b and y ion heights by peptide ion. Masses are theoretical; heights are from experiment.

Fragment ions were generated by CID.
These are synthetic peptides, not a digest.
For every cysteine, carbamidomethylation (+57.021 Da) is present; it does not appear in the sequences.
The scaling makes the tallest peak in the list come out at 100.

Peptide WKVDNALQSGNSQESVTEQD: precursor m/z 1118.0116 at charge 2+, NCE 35
{315.182, 2} (b2)
{391.146, 2} (y3)
{414.250, 4} (b3)
{492.194, 27} (y4)
{529.277, 15} (b4)
{550.280, 2} (b10²⁺)
{591.262, 7} (y5)
{643.320, 7} (b5)
{650.818, 2} (b12²⁺)
{678.294, 14} (y6)
{714.357, 21} (b6)
{779.368, 2} (b14²⁺)
{807.337, 14} (y7)
{822.884, 5} (b15²⁺)
{827.441, 62} (b7)
{872.418, 10} (b16²⁺)
{922.942, 13} (b17²⁺)
{935.395, 14} (y8)
{955.500, 100} (b8)
{987.464, 28} (b18²⁺)
{1022.427, 20} (y9)
{1024.972, 13} (y19²⁺)
{1042.532, 85} (b9)
{1051.493, 85} (b19²⁺)
{1099.553, 49} (b10)
{1136.470, 7} (y10)
{1193.492, 24} (y11)
{1213.596, 39} (b11)
{1280.524, 70} (y12)
{1300.628, 18} (b12)
{1408.582, 58} (y13)
{1428.687, 28} (b13)
{1521.666, 26} (y14)
{1557.729, 59} (b14)
{1592.703, 12} (y15)
{1644.761, 15} (b15)
{1706.746, 11} (y16)
{1743.830, 89} (b16)
{1821.773, 3} (y17)
{1844.877, 21} (b17)
{1920.842, 10} (y18)
{1973.920, 13} (b18)

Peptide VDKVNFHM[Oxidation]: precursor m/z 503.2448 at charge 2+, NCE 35
{166.053, 14} (y1)
{215.103, 5} (b2)
{303.112, 18} (y2)
{343.198, 9} (b3)
{396.197, 100} (y6²⁺)
{420.722, 27} (b7²⁺)
{442.266, 26} (b4)
{450.181, 17} (y3)
{453.711, 41} (y7²⁺)
{556.309, 9} (b5)
{564.224, 39} (y4)
{663.292, 39} (y5)
{703.377, 10} (b6)
{791.387, 10} (y6)
{840.436, 30} (b7)
{906.414, 3} (y7)

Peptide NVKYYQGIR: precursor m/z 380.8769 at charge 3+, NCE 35
{171.610, 2} (b3²⁺)
{173.116, 2} (y3²⁺)
{175.119, 4} (y1)
{237.145, 8} (y4²⁺)
{253.142, 3} (b4²⁺)
{288.203, 6} (y2)
{318.677, 3} (y5²⁺)
{334.674, 15} (b5²⁺)
{342.214, 9} (b3)
{345.224, 100} (y3)
{398.703, 74} (b6²⁺)
{400.208, 10} (y6²⁺)
{427.214, 5} (b7²⁺)
{464.256, 2} (y7²⁺)
{473.283, 14} (y4)
{483.756, 1} (b8²⁺)
{505.277, 13} (b4)
{513.790, 14} (y8²⁺)
{668.340, 9} (b5)

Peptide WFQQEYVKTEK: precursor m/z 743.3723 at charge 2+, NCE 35
{276.155, 13} (y2)
{334.155, 21} (b2)
{377.203, 51} (y3)
{462.214, 31} (b3)
{505.298, 64} (y4)
{555.274, 3} (b8²⁺)
{576.798, 44} (y9²⁺)
{590.272, 18} (b4)
{604.366, 36} (y5)
{605.798, 13} (b9²⁺)
{650.333, 72} (y10²⁺)
{670.320, 3} (b10²⁺)
{719.315, 26} (b5)
{767.430, 87} (y6)
{882.378, 15} (b6)
{896.472, 67} (y7)
{981.446, 44} (b7)
{1024.531, 95} (y8)
{1109.542, 8} (b8)
{1152.589, 100} (y9)
{1210.589, 18} (b9)
{1299.658, 10} (y10)
{1339.632, 41} (b10)

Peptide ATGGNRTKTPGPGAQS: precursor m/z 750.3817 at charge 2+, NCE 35
{459.220, 19} (y5)
{516.241, 7} (y6)
{557.279, 7} (b6)
{598.313, 3} (b13²⁺)
{607.318, 1} (y12²⁺)
{613.294, 100} (y7)
{633.831, 14} (b14²⁺)
{635.829, 4} (y13²⁺)
{658.327, 7} (b7)
{664.339, 11} (y14²⁺)
{697.860, 50} (b15²⁺)
{714.342, 32} (y8)
{786.422, 45} (b8)
{842.437, 4} (y9)
{887.469, 58} (b9)
{943.484, 4} (y10)
{984.522, 1} (b10)
{1041.544, 18} (b11)
{1195.618, 2} (b13)
{1266.655, 4} (b14)

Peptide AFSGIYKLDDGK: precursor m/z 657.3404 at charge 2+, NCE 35
{204.134, 23} (y2)
{219.113, 7} (b2)
{306.145, 4} (b3)
{319.161, 28} (y3)
{338.187, 1} (y6²⁺)
{363.166, 5} (b4)
{419.719, 2} (y7²⁺)
{434.188, 9} (y4)
{476.250, 11} (b5)
{504.772, 16} (y9²⁺)
{547.272, 23} (y5)
{548.288, 100} (y10²⁺)
{584.288, 1} (b11²⁺)
{621.822, 21} (y11²⁺)
{639.314, 26} (b6)
{675.367, 22} (y6)
{767.409, 3} (b7)
{838.430, 87} (y7)
{880.493, 11} (b8)
{951.515, 10} (y8)
{995.520, 42} (b9)
{1008.536, 21} (y9)
{1095.568, 43} (y10)
{1110.547, 67} (b10)
{1167.568, 4} (b11)

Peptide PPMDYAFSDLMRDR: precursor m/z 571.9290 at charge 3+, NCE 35
{175.119, 4} (y1)
{345.689, 21} (y5²⁺)
{441.180, 7} (b4)
{520.253, 2} (y8²⁺)
{555.772, 7} (y9²⁺)
{637.303, 30} (y10²⁺)
{675.281, 2} (b6)
{690.372, 2} (y5)
{694.817, 30} (y11²⁺)
{760.337, 31} (y12²⁺)
{770.334, 26} (b13²⁺)
{808.863, 100} (y13²⁺)
{822.349, 2} (b7)
{1024.408, 8} (b9)

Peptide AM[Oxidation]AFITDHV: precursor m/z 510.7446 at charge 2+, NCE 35
{219.080, 28} (b2)
{255.145, 4} (y2)
{290.117, 22} (b3)
{366.190, 2} (y6²⁺)
{370.172, 6} (y3)
{437.185, 19} (b4)
{452.205, 17} (b8²⁺)
{471.220, 39} (y4)
{475.226, 14} (y8²⁺)
{550.269, 20} (b5)
{584.304, 38} (y5)
{651.317, 3} (b6)
{731.372, 42} (y6)
{766.344, 2} (b7)
{802.409, 100} (y7)
{903.403, 1} (b8)

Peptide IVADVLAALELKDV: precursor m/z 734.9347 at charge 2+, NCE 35
{233.113, 5} (y2)
{361.208, 5} (y3)
{399.224, 2} (b4)
{474.292, 3} (y4)
{486.292, 3} (y9²⁺)
{498.292, 3} (b5)
{603.335, 9} (y5)
{611.376, 5} (b6)
{618.882, 11} (b12²⁺)
{628.858, 2} (y12²⁺)
{676.395, 100} (b13²⁺)
{678.393, 6} (y13²⁺)
{682.413, 8} (b7)
{716.419, 11} (y6)
{753.451, 6} (b8)
{787.456, 3} (y7)
{858.493, 2} (y8)
{866.535, 9} (b9)
{971.577, 2} (y9)
{995.577, 7} (b10)
{1108.661, 17} (b11)
{1236.756, 14} (b12)
{1256.710, 2} (y12)
{1351.783, 7} (b13)

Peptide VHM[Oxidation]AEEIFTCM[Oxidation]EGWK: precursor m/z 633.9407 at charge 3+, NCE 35
{228.107, 2} (b4²⁺)
{237.135, 5} (b2)
{260.132, 2} (y4²⁺)
{292.628, 1} (b5²⁺)
{333.192, 8} (y2)
{357.150, 3} (b6²⁺)
{384.170, 2} (b3)
{390.214, 11} (y3)
{413.665, 14} (y6²⁺)
{455.207, 4} (b4)
{464.189, 31} (y7²⁺)
{487.226, 23} (b8²⁺)
{519.256, 12} (y4)
{537.750, 42} (b9²⁺)
{584.250, 6} (b5)
{594.265, 8} (y9²⁺)
{617.765, 16} (b10²⁺)
{658.786, 2} (y10²⁺)
{666.292, 9} (y5)
{691.283, 6} (b11²⁺)
{713.292, 30} (b6)
{723.307, 2} (y11²⁺)
{755.804, 9} (b12²⁺)
{758.826, 6} (y12²⁺)
{784.315, 27} (b13²⁺)
{826.322, 55} (y6)
{832.344, 4} (y13²⁺)
{877.355, 100} (b14²⁺)
{927.370, 38} (y7)
{973.445, 15} (b8)
{1074.438, 14} (y8)